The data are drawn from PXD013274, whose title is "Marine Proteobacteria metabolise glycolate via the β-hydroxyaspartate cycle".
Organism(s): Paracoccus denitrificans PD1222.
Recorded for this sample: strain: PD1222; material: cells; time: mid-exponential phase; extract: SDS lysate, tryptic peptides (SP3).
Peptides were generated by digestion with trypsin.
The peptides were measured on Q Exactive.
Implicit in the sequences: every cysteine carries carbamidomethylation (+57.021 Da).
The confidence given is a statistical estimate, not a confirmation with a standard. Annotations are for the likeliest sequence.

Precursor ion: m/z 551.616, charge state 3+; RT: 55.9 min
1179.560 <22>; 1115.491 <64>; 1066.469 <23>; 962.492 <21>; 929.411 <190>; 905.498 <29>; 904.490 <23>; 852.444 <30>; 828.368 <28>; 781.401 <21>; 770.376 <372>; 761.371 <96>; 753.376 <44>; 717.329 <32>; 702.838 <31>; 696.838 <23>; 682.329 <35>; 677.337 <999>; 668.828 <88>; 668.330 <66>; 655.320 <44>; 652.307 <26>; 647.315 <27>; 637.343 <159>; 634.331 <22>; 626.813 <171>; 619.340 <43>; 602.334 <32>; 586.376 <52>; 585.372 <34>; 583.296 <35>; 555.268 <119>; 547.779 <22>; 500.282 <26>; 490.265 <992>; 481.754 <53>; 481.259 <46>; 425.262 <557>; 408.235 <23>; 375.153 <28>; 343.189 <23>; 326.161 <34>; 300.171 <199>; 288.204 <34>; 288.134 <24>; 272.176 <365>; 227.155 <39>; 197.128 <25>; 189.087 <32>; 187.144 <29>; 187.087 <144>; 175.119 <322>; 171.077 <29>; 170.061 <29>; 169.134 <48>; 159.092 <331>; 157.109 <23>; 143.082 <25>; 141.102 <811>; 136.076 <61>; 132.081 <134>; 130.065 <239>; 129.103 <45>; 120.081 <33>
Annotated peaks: y_1 +R (175.12); y_2 +L (288.20); y_3 +H (425.26); y_5 +PD (637.34); y_7++ +WR (490.27); y_8++ +D (547.78); y_9++ +A (583.30); y_10++ +S (626.81); y_11++ +T (677.34); y_12++ +W (770.38); b_2 +IW (300.17); y_1-H2O (157.11); y_3-NH3 (408.24); y_7-NH3 (962.49); y_7-H2O++ (481.26); y_7-NH3++ (481.75); y_11-H2O++ (668.33); y_11-NH3++ (668.83); y_12-H2O++ (761.37); a_2 (272.18); internal TS-H2O (171.08); internal TS (189.09); internal WT (288.13); internal WR (343.19); internal TSAD (375.15); internal DWRP (555.27); immonium W (159.09)
Ranked matches:
* IWTSADWRPDHLR - 99%
Modified residues: none
Calculated monoisotopic mass: 1651.8219 Da
Protein match: Formyl transferase N-terminal domain-containing protein (Pden_0090, A1AY63)
Position in protein: 223-235